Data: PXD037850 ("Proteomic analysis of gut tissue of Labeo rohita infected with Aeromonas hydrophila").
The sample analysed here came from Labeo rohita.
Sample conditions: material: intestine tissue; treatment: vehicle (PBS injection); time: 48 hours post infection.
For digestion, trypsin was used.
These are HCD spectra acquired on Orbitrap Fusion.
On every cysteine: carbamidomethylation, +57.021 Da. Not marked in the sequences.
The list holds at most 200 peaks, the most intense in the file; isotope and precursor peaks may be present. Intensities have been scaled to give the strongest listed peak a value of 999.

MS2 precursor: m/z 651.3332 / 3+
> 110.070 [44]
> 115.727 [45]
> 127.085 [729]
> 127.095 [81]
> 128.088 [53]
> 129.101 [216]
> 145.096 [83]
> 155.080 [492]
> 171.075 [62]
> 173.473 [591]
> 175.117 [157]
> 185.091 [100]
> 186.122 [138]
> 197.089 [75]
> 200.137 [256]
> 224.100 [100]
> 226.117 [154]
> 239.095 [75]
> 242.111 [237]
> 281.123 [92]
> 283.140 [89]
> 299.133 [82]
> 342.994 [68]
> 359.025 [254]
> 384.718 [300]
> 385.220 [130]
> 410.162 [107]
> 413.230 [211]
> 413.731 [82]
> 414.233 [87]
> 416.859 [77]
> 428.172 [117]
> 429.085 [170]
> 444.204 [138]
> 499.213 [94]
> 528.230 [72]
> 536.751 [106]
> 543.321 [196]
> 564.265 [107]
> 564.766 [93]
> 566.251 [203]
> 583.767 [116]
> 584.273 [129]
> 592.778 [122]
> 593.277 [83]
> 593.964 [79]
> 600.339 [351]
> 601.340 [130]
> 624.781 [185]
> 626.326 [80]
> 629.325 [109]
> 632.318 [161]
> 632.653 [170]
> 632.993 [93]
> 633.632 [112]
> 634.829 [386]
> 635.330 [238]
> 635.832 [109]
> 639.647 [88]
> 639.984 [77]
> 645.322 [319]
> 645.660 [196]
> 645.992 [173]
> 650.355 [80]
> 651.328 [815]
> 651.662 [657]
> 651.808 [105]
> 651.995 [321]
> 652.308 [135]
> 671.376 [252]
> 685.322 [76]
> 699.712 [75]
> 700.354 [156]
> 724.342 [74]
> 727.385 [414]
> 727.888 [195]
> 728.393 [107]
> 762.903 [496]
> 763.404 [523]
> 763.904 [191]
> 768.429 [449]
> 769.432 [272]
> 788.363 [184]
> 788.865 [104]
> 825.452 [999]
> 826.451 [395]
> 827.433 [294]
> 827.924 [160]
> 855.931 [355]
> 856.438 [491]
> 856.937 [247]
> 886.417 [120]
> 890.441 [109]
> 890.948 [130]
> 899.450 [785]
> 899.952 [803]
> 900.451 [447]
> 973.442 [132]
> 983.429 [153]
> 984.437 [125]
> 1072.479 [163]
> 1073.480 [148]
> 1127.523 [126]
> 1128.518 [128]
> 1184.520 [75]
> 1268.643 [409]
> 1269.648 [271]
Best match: none found
Measured neutral mass: 1950.978 Da